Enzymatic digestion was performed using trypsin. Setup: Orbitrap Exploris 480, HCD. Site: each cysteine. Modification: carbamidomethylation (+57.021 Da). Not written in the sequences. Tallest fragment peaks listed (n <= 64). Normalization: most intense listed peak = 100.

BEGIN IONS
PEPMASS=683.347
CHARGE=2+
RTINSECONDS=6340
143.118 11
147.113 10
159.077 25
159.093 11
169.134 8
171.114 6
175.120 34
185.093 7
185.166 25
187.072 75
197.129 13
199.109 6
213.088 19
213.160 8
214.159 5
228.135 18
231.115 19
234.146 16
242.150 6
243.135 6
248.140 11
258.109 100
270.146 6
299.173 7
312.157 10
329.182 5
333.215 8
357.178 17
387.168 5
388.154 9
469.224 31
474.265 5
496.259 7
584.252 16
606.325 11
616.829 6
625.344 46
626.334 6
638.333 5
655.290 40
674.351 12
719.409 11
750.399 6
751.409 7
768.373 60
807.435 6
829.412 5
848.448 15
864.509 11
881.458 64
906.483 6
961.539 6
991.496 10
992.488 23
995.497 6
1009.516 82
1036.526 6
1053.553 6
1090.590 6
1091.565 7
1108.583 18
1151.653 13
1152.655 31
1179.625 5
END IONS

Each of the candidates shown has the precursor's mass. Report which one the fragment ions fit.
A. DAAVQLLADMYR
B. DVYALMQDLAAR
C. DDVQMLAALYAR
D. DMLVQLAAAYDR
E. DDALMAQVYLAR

Pick A, DAAVQLLADMYR. Matches (b and y ions) = 12 for A, 1 for B, 1 for C, 1 for D and 1 for E.

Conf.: 99%
Identified fragments:
175.120: y(1)
469.224: y(3)
584.252: y(4)
655.290: y(5)
768.373: y(6)
881.458: y(7)
1009.516: y(8)
1108.583: y(9)
1179.625: y(10)
187.072: b(2)
258.109: b(3)
357.178: b(4)
991.496: y(8)-H2O
992.488: y(8)-NH3
496.259: y(8)-H2O²⁺
1091.565: y(9)-NH3
616.829: y(11)-H2O²⁺
159.077: a(2)
329.182: a(4)
143.118: internal-AV-CO
171.114: internal-AV
228.135: internal-VQ
242.150: internal-QL
299.173: internal-AVQ